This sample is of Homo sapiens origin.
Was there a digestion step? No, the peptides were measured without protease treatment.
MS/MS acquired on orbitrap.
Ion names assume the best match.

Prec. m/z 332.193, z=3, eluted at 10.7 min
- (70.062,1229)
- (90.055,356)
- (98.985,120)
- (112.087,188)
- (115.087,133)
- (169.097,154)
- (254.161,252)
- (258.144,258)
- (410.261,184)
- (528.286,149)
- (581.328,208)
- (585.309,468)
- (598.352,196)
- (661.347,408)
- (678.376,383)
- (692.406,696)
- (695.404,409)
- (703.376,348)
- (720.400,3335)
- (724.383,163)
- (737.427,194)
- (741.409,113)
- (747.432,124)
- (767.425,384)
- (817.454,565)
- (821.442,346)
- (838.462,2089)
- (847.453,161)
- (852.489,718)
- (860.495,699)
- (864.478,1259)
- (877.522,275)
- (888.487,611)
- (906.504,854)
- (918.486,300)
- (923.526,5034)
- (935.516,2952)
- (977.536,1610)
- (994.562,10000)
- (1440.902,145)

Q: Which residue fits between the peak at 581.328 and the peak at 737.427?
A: Delta = 156.099; match: arginine (R) (residue mass 156.101).

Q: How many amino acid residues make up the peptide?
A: 10 residues in total.

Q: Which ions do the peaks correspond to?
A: 90.055: y1 +A, 258.144: y3 +PA, 528.286: y6 +GGR, 585.309: y7 +G, 741.409: y8 +R, 838.462: y9 +P, 254.161: b2 +RP, 410.261: b3 +R, 581.328: b6 +GGG, 737.427: b7 +R, 724.383: y8-NH3, 821.442: y9-NH3, 720.400: b7-NH3, 817.454: b8-NH3, 888.487: b9-NH3, 994.562: precursor, 112.087: immonium R-NH3

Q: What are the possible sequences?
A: {"RPRGGGRPAA": "confident"}